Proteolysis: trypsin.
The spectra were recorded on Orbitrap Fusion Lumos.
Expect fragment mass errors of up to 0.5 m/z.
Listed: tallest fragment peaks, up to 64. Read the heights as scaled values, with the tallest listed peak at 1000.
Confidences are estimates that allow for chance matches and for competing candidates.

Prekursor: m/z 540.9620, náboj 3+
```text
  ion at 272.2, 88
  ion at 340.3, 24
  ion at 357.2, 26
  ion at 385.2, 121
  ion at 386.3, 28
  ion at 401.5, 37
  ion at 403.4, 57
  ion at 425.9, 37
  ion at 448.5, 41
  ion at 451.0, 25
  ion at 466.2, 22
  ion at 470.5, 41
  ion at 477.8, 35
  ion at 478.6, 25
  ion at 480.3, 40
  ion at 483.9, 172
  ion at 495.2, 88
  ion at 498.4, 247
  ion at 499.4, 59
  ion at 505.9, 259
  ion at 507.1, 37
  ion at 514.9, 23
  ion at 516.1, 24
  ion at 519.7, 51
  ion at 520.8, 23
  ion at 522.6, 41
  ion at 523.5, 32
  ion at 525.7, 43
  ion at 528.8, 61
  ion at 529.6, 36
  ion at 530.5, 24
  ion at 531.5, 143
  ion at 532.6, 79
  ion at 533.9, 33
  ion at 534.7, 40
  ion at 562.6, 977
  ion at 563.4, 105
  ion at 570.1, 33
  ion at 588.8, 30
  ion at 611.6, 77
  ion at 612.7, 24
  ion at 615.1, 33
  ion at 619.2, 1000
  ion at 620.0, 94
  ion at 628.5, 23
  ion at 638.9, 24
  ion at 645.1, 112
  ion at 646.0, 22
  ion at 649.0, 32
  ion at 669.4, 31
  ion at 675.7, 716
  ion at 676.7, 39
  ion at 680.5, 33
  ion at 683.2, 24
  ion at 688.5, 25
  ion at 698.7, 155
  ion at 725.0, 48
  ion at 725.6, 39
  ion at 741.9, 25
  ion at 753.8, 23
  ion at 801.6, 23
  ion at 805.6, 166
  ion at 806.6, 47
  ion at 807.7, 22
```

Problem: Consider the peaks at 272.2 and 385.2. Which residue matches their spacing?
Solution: Taking the difference yields 113.0, in agreement with leucine or isoleucine (L/I), residue mass 113.1.

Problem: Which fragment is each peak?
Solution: 272.2 is b3 | 385.2 is b4 | 386.3 is b4 13C | 483.9 is y13^3 | 498.4 is b5 | 499.4 is b5 13C | 505.9 is y9^2 | 562.6 is y10^2 | 619.2 is y11^2 | 675.7 is y12^2

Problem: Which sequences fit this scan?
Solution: GDVLIIDNDAVLHAR - very strong